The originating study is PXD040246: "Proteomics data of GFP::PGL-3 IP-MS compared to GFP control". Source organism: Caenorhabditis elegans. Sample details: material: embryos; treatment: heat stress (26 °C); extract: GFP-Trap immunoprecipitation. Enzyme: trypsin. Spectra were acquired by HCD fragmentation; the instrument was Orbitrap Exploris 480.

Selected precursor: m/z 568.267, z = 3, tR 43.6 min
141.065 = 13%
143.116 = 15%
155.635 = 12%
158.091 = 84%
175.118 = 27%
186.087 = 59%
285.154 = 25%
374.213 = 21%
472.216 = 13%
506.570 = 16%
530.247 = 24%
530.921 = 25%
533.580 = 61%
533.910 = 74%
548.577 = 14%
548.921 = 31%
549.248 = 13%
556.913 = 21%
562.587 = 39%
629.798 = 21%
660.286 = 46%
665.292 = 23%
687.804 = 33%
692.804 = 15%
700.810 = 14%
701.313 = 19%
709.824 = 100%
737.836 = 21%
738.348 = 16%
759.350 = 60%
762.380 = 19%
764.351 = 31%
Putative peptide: NAVVTVPAYFNDAQR with a calcium ion in place of two protons (+37.947 Da) (unlocalised) (30%)
Annotated peaks: 158.09 -> a2, 175.12 -> y1, 186.09 -> b2, 285.15 -> b3, 374.21 -> y3, 506.57 -> y13³⁺, 530.25 -> y14³⁺, 562.59 -> p-NH3³⁺, 660.29 -> y11²⁺, 700.81 -> y12-H2O²⁺, 701.31 -> y12-NH3²⁺, 709.82 -> y12²⁺, 759.35 -> y13²⁺